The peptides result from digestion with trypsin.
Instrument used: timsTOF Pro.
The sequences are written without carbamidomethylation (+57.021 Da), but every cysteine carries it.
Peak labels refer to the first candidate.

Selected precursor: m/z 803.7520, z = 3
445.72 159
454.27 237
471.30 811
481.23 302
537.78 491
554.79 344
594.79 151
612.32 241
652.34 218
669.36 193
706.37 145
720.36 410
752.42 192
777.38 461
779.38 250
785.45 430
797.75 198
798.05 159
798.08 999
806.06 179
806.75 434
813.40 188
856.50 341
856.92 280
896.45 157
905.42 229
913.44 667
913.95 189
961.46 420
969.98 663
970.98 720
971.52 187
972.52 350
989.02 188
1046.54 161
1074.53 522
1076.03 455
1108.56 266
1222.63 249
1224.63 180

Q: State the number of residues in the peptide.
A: The peptide has 21 residues.

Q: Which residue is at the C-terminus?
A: K, that is, lysine.

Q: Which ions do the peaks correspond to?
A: 471.30 y4; 785.45 y7; 856.50 y8; 971.52 y9; 1108.56 y10; 554.79 y10(2+); 1222.63 y11; 445.72 b7(2+); 961.46 b8; 481.23 b8(2+); 1074.53 b9; 537.78 b9(2+); 777.38 b13(2+); 913.44 b16(2+); 969.98 b17(2+); 454.27 y4-17; 797.75 precursor-18(3+); 798.08 precursor-17(3+)

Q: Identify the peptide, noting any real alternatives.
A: RLESPCFAIINHDASNLPNLK (confident)